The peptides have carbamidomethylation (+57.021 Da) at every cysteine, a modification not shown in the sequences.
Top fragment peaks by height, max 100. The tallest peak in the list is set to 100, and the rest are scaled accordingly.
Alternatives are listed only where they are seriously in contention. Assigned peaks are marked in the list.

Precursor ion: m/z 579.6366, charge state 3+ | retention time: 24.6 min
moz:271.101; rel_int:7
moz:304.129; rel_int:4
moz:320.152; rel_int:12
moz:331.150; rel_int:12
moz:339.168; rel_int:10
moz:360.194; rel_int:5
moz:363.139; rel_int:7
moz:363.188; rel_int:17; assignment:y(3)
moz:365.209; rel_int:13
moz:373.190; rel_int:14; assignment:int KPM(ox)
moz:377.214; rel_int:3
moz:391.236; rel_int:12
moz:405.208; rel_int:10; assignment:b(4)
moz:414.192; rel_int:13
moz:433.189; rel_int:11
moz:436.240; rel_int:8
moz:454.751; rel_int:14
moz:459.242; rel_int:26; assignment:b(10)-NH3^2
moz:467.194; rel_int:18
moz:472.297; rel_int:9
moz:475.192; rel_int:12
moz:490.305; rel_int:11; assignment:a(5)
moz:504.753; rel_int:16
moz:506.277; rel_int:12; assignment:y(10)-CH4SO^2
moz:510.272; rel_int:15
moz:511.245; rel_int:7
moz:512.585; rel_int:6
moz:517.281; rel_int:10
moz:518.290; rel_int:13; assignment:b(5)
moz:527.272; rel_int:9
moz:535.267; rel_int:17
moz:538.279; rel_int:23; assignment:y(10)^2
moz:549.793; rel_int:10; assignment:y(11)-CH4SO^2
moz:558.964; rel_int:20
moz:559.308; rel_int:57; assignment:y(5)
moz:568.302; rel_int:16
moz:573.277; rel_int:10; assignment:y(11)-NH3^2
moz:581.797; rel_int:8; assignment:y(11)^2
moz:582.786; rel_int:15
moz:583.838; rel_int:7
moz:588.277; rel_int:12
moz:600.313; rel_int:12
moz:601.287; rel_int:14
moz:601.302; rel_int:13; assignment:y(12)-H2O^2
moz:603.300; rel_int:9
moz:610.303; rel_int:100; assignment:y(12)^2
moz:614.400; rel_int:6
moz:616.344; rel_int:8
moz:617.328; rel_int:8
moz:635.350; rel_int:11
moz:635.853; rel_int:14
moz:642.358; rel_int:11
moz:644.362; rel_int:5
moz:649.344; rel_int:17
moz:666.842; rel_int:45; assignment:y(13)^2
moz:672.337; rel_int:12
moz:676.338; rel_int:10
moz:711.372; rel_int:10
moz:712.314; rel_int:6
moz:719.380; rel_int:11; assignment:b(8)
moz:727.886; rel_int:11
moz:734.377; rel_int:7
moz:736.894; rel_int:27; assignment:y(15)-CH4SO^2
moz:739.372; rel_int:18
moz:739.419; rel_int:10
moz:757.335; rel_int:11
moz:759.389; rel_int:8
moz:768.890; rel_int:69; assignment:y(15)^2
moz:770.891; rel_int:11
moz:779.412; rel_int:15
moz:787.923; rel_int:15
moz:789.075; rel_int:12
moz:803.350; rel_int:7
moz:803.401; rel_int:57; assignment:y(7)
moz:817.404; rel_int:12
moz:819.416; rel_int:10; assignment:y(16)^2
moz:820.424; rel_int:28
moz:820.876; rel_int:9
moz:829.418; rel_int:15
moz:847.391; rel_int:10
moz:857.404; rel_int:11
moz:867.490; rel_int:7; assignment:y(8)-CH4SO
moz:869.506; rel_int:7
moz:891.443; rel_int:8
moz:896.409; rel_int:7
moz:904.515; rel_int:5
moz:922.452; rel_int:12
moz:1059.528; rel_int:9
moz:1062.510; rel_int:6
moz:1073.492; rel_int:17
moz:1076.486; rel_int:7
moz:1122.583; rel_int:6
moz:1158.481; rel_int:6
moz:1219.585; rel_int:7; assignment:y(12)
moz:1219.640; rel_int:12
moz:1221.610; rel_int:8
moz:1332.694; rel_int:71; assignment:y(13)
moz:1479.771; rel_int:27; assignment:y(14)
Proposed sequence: VTGFLGSGSKPM(ox)PVSEK, almost certain
Chemical formula: C76H125N19O25S; Backbone bonds with an ion: 11 of 16; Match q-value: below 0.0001; Source protein: Transcription termination/antitermination protein NusG (nusG, A0A0H3CCY8); Neutral mass: 1735.888 Da

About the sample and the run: organism=Caulobacter vibrioides NA1000. Sample details: strain: NA1000; medium: PYE. Proteolysis: trypsin. Mass spectrometer: timsTOF Pro.